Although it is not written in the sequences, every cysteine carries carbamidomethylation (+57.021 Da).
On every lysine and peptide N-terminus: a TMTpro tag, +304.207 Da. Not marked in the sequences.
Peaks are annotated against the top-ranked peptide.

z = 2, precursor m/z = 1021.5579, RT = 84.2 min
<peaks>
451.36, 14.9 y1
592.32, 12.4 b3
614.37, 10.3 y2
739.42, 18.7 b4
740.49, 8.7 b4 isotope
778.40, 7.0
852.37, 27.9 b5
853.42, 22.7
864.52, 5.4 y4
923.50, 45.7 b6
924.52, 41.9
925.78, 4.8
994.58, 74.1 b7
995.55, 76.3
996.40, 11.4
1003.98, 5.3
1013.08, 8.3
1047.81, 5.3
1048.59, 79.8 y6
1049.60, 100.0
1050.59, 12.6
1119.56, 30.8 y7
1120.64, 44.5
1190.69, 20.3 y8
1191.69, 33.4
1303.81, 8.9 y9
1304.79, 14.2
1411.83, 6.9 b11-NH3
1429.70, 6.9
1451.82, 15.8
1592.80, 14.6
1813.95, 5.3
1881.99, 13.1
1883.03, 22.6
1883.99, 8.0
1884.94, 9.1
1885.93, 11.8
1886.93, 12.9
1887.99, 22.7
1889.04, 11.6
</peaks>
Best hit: GTEFLAAPSSYYK
Conf.: 99%
Modifications: only the fixed ones | Elemental formula: C83[13C]14H146N16[15N]4O27 | Monoisotopic mass: 2041.1017 Da | Precursor error: -0.2 ppm | Explained intensity: 40% | Backbone bonds with an ion: 8 of 12 | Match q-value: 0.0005 | Protein: 4-hydroxyphenylpyruvate dioxygenase (Hpd, P49429) | Species: Mus musculus | Order not shown by the fragments: G1-E3, P8-S9, S10-Y11

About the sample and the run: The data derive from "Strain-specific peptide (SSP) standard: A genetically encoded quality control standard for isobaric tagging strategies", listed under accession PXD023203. The sample originates from Mus musculus. Conditions of this sample: material: liver; mixed channels: liver from 8 mouse strains (129S1/SvImJ, A/J, C57BL/6J, CAST/EiJ, NOD/ShiLtJ, NZO/HlLtJ, PWK/PhJ, WSB/EiJ). enzyme=trypsin. Acquired on Orbitrap Eclipse with CID. The fragment scans are low resolution (about ±0.5 m/z).